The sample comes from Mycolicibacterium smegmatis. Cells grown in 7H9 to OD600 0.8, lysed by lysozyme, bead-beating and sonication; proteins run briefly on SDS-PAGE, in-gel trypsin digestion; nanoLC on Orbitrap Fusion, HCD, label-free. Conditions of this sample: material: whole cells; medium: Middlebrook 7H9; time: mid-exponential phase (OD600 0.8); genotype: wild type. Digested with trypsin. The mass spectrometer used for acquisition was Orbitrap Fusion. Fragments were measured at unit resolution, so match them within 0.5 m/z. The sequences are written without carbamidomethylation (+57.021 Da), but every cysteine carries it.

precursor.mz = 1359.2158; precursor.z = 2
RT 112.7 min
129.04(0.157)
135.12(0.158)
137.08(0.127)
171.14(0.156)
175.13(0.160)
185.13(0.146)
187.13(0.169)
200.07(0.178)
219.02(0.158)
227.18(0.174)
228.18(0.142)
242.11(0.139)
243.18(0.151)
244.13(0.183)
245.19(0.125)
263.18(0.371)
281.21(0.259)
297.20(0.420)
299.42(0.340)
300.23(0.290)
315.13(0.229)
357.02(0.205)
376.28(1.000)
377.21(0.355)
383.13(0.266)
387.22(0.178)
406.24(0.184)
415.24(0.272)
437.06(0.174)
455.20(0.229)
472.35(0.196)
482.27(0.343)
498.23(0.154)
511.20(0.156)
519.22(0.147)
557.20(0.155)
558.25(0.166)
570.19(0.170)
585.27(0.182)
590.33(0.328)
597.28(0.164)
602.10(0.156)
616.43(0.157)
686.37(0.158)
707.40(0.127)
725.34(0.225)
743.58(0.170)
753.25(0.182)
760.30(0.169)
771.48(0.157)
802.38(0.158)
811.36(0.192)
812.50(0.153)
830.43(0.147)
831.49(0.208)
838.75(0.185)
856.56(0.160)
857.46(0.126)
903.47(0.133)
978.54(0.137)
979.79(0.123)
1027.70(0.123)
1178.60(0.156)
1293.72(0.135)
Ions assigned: {"406.24": "y4", "519.22": "y5 +L", "590.33": "y6 +A", "760.30": "y8 +AV", "831.49": "y9 +A", "978.54": "y10 +F", "1178.60": "y12 +EA", "187.13": "b2 +EG", "856.56": "b8", "129.04": "y1-H2O", "383.13": "b4-H2O", "482.27": "b5-H2O", "597.28": "b6-H2O", "725.34": "b7-H2O", "472.35": "a5", "743.58": "b7 or y8-NH3"}
Leading candidate: EGITVDQLDVIEINEAFAAVALASTK
Probability correct: 90%
Competing matches: -
PTMs: none; Elemental formula: C120H197N29O42; Monoisotopic mass: 2716.4171 Da; Error: -0.0 ppm; Intensity explained: 25%; Cleavages seen: 9 of 25; Residues the ladder does not order: E1-G2, I3-L8, D9-N14, E15-A16, A19-V20, A23-K26